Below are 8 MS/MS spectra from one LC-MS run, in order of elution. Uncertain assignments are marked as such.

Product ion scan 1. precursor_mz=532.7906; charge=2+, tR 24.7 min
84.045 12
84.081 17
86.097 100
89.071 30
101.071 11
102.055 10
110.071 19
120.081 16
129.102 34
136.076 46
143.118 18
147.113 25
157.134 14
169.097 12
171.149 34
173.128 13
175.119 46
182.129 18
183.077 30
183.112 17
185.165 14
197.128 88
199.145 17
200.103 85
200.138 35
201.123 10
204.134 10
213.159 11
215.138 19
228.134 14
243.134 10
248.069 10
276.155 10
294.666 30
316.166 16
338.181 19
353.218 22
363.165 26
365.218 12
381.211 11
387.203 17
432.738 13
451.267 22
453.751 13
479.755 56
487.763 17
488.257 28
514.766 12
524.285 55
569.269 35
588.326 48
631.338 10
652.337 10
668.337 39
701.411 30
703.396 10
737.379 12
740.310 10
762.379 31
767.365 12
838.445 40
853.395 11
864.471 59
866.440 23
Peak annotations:
- 175.119: y(1) +R
- 338.181: y(2) +Y
- 451.267: y(3) +L
- 588.326: y(4) +H
- 294.666: y(4)++
- 701.411: y(5) +L
- 864.471: y(6) +Y
- 432.738: y(6)++
- 200.103: b(2) +AQ
- 363.165: b(3) +Y
- 488.257: y(7)-NH3++
- 183.077: b(2)-NH3
- 84.045: Q-NH3 immonium
- 86.097: L/I immonium
- 101.071: Q immonium
- 110.071: H immonium
- 136.076: Y immonium
Peptide matches:
- AQYLHLYR at M+1 - 99%
PTMs: none
Calculated mass: 1062.5611 Da

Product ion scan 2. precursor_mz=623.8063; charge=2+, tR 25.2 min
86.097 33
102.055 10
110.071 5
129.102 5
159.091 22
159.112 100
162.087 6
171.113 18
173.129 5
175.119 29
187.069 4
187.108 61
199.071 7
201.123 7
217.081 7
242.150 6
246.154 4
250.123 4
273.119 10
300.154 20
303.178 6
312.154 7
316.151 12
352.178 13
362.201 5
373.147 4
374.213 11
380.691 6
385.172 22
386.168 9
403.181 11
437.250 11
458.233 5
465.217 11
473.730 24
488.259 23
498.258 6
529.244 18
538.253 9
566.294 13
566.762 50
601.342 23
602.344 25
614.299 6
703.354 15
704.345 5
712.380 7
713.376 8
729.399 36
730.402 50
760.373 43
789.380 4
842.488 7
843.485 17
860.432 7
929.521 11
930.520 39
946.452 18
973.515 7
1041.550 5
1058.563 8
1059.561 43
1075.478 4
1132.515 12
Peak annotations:
- 175.119: y(1) +R
- 437.250: y(3) +YV
- 566.294: y(4) +E
- 703.354: y(5) +H
- 352.178: y(5)++
- 760.373: y(6) +G
- 380.691: y(6)++
- 946.452: y(7) +W
- 473.730: y(7)++
- 538.253: y(8)++ +E
- 1132.515: y(9) +G
- 566.762: y(9)++
- 171.113: b(2) +IG
- 300.154: b(3) +E
- 465.217: y(7)-NH3++
- 529.244: y(8)-H2O++
- 614.299: precursor-H2O++
- 86.097: L/I immonium
- 102.055: E immonium
- 110.071: H immonium
- 159.091: W immonium
Peptide matches:
- IGEWGHEYVR at M+1 - 99%
PTMs: none
Calculated mass: 1244.5938 Da

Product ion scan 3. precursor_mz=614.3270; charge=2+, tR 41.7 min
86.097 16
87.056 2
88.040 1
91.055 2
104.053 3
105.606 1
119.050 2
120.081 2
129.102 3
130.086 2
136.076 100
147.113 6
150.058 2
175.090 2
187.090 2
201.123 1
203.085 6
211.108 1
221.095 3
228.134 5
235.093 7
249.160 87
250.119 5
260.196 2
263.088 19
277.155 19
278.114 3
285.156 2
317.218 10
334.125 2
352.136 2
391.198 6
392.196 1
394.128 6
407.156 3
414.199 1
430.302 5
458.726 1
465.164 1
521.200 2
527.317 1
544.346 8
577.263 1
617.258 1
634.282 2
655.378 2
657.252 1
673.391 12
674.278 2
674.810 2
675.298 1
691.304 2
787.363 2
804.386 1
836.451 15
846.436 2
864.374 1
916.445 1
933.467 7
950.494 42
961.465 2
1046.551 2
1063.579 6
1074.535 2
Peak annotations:
- 147.113: y(1) +K
- 260.196: y(2) +I
- 317.218: y(3) +G
- 430.302: y(4) +L
- 544.346: y(5) +N
- 673.391: y(6) +E
- 836.451: y(7) +Y
- 950.494: y(8) +N
- 1063.579: y(9) +L
- 277.155: b(2) +YL
- 391.198: b(3) +N
- 129.102: y(1)-H2O
- 130.086: y(1)-NH3
- 527.317: y(5)-NH3
- 655.378: y(6)-H2O
- 933.467: y(8)-NH3
- 1046.551: y(9)-NH3
- 249.160: a(2)
- 228.134: int(LN)
- 250.119: int(NY-CO)
- 278.114: int(NY)
- 285.156: int(NLG)
- 407.156: int(NYE)
- 414.199: int(ENLG)
- 521.200: int(NYEN)
- 86.097: L/I immonium
- 87.056: N immonium
- 136.076: Y immonium
Peptide matches:
- YLNYENLGIK at M+1 - 99%
PTMs: none
Calculated mass: 1225.6343 Da

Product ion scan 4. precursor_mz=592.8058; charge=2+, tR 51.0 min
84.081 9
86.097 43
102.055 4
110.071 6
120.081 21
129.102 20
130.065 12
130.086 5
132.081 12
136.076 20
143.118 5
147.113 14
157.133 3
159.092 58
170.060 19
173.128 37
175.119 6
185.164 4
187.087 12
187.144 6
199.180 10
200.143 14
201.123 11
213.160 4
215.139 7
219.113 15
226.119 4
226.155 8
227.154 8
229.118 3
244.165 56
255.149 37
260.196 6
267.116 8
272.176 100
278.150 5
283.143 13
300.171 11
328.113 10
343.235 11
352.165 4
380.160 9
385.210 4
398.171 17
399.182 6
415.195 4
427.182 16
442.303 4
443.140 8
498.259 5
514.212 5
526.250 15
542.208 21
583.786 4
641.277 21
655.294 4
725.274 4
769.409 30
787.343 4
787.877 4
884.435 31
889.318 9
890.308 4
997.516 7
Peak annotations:
- 147.113: y(1) +K
- 244.165: y(2) +P
- 343.235: y(3) +V
- 442.303: y(4) +V
- 769.409: y(7) +PDD
- 385.210: y(7)++
- 884.435: y(8) +D
- 997.516: y(9) +I
- 300.171: b(2) +WI
- 415.195: b(3) +D
- 129.102: y(1)-H2O
- 130.086: y(1)-NH3
- 226.155: y(2)-H2O
- 272.176: a(2)
- 583.786: precursor-NH3++
- 201.123: int(ID-CO)
- 229.118: int(ID)
- 328.113: int(DPD)
- 427.182: int(PDDV)
- 443.140: int(DPDD)
- 526.250: int(PDDVV)
- 84.081: K-NH3 immonium
- 86.097: L/I immonium
- 159.092: W immonium
Peptide matches:
- WIDPDDVVPK at M+1 - 99%
PTMs: none
Calculated mass: 1182.5921 Da

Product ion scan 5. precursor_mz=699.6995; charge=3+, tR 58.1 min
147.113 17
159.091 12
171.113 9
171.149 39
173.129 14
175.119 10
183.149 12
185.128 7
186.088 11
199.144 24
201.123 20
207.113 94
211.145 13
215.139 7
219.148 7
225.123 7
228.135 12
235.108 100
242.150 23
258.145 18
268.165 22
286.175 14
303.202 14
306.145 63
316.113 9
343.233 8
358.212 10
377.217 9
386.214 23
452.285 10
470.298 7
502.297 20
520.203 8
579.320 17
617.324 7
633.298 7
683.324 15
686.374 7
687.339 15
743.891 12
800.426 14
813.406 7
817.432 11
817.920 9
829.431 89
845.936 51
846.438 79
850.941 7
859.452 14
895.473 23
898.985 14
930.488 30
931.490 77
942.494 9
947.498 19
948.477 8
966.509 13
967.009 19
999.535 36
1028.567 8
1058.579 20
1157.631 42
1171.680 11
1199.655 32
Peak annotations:
- 147.113: y(1) +K
- 303.202: y(3) +GV
- 502.297: y(5) +AQ
- 617.324: y(6) +D
- 859.452: y(8) +EL
- 930.488: y(9) +A
- 1058.579: y(10) +K
- 1171.680: y(11) +L
- 686.374: y(13)++ +EA
- 743.891: y(14)++ +D
- 817.432: y(15)++ +F
- 845.936: y(16)++ +G
- 895.473: y(17)++ +V
- 966.509: y(19)++ +AA
- 235.108: b(2) +YA
- 306.145: b(3) +A
- 286.175: y(3)-NH3
- 207.113: a(2)
- 228.135: int(AVG)
- 242.150: int(AAV)
- 316.113: int(DEA)
- 846.438: y(16)++ M+1
- 931.490: y(9) M+1
- 967.009: y(19)++ M+1
Peptide matches:
- YAAVGFDEALKAELDAQGVK at M+2 - 99%
PTMs: none
Calculated mass: 2094.0633 Da

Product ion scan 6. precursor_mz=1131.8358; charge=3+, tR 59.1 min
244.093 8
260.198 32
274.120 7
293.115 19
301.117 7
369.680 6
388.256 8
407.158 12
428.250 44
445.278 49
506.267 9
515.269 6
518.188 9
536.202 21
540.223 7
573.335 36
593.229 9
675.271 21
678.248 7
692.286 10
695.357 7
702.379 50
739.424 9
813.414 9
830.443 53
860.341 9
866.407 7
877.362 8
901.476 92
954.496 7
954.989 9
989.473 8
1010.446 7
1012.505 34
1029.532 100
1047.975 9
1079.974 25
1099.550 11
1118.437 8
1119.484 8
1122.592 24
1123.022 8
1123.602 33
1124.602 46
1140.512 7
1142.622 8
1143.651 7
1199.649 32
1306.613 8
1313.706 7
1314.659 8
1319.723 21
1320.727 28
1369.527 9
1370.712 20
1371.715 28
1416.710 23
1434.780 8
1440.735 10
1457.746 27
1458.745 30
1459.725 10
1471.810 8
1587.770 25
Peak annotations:
- 260.198: y(2) +LK
- 388.256: y(3) +Q
- 445.278: y(4) +G
- 573.335: y(5) +Q
- 702.379: y(6) +E
- 830.443: y(7) +Q
- 901.476: y(8) +A
- 1029.532: y(9) +Q
- 515.269: y(9)++
- 1142.622: y(10) +I
- 1199.649: y(11) +G
- 1314.659: y(12) +N[Deamidated]
- 1458.745: y(14) +SG
- 1587.770: y(15) +E
- 1047.975: y(19)++
- 293.115: b(2) +YE
- 407.158: b(3) +N
- 536.202: b(4) +E
- 593.229: b(5) +G
- 692.286: b(6) +V
- 877.362: b(8) +NA
- 428.250: y(4)-NH3
- 813.414: y(7)-NH3
- 1012.505: y(9)-NH3
- 506.267: y(9)-H2O++
- 1124.602: y(10)-H2O
- 1440.735: y(14)-H2O
- 518.188: b(4)-H2O
- 675.271: b(6)-NH3
- 860.341: b(8)-NH3
- 1118.437: b(11)-H2O
- 1369.527: b(13)-NH3
- 244.093: int(EN)
- 274.120: int(SW)
- 301.117: int(NEG)
Peptide matches:
- YENEGVNADGSYSWSFESGN[Deamidated]GIQAQEQGQLK - 50%
- YENEGVNADGSYSWSFESGNGIQAQEQGQLK at M+1 - 40%
The 1 Da shift has two readings: isotope or deamidation.

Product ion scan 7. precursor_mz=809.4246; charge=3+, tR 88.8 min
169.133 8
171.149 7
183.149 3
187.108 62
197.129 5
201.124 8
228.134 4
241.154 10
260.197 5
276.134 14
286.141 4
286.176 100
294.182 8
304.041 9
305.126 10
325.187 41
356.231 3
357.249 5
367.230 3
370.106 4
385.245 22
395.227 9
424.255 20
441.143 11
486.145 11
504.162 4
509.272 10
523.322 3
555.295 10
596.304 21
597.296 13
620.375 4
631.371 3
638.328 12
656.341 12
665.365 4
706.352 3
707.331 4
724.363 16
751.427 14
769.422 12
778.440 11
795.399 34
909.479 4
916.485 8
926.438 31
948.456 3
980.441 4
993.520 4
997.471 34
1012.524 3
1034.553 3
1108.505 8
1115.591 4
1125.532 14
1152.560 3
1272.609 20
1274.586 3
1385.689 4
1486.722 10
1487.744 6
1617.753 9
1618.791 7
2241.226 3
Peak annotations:
- 294.182: y(2) +FK
- 395.227: y(3) +T
- 509.272: y(4) +N
- 596.304: y(5) +S
- 724.363: y(6) +Q
- 795.399: y(7) +A
- 926.438: y(8) +M
- 997.471: y(9) +A
- 1125.532: y(10) +Q
- 1272.609: y(11) +F
- 1385.689: y(12) +L
- 1486.722: y(13) +T
- 187.108: b(2) +SV
- 286.176: b(3) +V
- 385.245: b(4) +V
- 706.352: y(6)-H2O
- 707.331: y(6)-NH3
- 980.441: y(9)-NH3
- 1108.505: y(10)-NH3
- 367.230: b(4)-H2O
- 357.249: a(4)
- 169.133: int(VP-CO)
- 197.129: int(VP)
- 228.134: int(VQ)
- 276.134: int(FQ)
- 325.187: int(PVQ)
- 424.255: int(VPVQ)
- 555.295: int(PVQVM)
- 656.341: int(PVQVMT)
Peptide matches:
- SVVVPVQVMTLFQAMAQSNTFK at M+1 - 95%
PTMs: none
Calculated mass: 2424.2545 Da

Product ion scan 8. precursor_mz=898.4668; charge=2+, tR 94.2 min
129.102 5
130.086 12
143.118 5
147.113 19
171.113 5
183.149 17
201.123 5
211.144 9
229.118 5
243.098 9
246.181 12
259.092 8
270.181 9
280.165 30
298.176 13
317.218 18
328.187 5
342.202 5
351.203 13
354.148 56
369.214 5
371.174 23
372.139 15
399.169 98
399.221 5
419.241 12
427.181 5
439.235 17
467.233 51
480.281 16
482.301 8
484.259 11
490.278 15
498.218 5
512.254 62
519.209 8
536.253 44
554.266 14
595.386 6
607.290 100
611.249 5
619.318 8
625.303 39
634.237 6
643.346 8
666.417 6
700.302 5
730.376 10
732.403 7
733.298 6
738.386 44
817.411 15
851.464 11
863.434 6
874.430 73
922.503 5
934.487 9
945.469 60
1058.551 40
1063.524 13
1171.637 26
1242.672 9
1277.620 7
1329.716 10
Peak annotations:
- 147.113: y(1) +K
- 246.181: y(2) +V
- 317.218: y(3) +A
- 480.281: y(4) +Y
- 643.346: y(5) +Y
- 730.376: y(6) +S
- 817.411: y(7) +S
- 874.430: y(8) +G
- 945.469: y(9) +A
- 1058.551: y(10) +L
- 1171.637: y(11) +L
- 1242.672: y(12) +A
- 1329.716: y(13) +S
- 354.148: b(3) +C[Pyro-carbamidomethyl]LP
- 467.233: b(4) +L
- 554.266: b(5) +S
- 625.303: b(6) +A
- 738.386: b(7) +L
- 851.464: b(8) +L
- 922.503: b(9) +A
- 129.102: y(1)-H2O
- 130.086: y(1)-NH3
- 536.253: b(5)-H2O
- 607.290: b(6)-H2O
- 439.235: a(4)
- 143.118: int(AV-CO)
- 171.113: int(AV)
- 183.149: int(LP-CO)
- 201.123: int(LS)
- 211.144: int(LP)
- 280.165: int(PLS-H2O)
- 298.176: int(PLS)
- 369.214: int(PLSA)
- 482.301: int(PLSAL)
- 595.386: int(PLSALL)
Peptide matches:
- C[Pyro-carbamidomethyl]LPLSALLAGSSYYAVK - 70%
- another sequence or form - 30%

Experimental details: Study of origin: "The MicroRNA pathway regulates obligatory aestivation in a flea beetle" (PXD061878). organism=Psylliodes chrysocephalus. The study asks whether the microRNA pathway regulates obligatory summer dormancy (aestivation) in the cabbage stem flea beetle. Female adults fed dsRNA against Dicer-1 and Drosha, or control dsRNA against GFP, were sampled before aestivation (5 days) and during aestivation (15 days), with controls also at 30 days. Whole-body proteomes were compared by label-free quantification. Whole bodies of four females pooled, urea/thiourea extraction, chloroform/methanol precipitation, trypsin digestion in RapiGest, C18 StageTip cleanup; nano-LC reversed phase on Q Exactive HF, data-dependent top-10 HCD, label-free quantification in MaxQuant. The sample: material: whole body, adult females (pool of 4). Digested with trypsin. Fragmented by HCD.